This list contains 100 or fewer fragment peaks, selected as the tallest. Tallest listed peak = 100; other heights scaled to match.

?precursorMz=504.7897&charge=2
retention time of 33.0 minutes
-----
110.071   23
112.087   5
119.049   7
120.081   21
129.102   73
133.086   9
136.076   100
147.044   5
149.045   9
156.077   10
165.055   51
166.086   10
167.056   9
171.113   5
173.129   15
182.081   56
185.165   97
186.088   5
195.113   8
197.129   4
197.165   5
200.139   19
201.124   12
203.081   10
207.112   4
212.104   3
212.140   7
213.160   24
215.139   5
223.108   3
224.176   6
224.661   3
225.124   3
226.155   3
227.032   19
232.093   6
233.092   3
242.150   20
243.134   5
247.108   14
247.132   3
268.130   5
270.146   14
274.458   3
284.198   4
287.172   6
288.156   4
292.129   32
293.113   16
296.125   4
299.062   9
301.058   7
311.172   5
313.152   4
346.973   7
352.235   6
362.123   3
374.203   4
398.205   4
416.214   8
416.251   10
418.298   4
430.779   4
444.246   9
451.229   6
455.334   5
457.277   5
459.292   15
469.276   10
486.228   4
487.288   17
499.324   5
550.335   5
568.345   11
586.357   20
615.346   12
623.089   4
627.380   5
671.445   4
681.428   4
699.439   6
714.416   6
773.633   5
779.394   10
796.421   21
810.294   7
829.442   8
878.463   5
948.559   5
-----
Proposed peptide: IVAKSSLQY (very strong, 99%)
Modified residues: none
Chemical formula: C46H77N11O14
Monoisotopic mass: 1007.5651 Da
Precursor mass error: -0.3 ppm
Intensity explained: 43%
Bonds covered: 6 of 8
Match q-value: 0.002
From protein: Trifunctional purine biosynthetic protein adenosine-3 (GART, P22102)
Location: 630-638
Protein's organism: Homo sapiens
Residues the ladder does not order: I1-V2, K4-S5
Annotation:
136.076	imm Y
182.081	y(1)+
185.165	a(2)+
213.160	b(2)+
270.146	internal-SSL-H2O
284.198	b(3)+
287.172	internal-AKS
288.156	internal-SSL
292.129	y(2)-H2O+
293.113	y(2)-NH3+
374.203	internal-AKSS
416.214	internal-SSLQ
416.251	internal-KSSL
499.324	b(5)+
568.345	b(6)-H2O+
586.357	b(6)+
671.445	a(7)+
681.428	b(7)-H2O+
699.439	b(7)+
779.394	y(7)-NH3+
796.421	y(7)+
878.463	y(8)-NH3+

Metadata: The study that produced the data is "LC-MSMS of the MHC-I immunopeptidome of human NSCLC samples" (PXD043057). Sampled organism(s): Homo sapiens. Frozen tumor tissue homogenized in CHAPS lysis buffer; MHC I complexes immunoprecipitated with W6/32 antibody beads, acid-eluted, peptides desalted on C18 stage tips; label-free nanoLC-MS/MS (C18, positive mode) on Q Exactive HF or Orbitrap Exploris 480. The sample: material: lung tumor tissue; clinical group: non-small cell lung carcinoma; extract: MHC class I immunoprecipitation (W6/32), eluted peptides. These are peptides measured without any protease digest.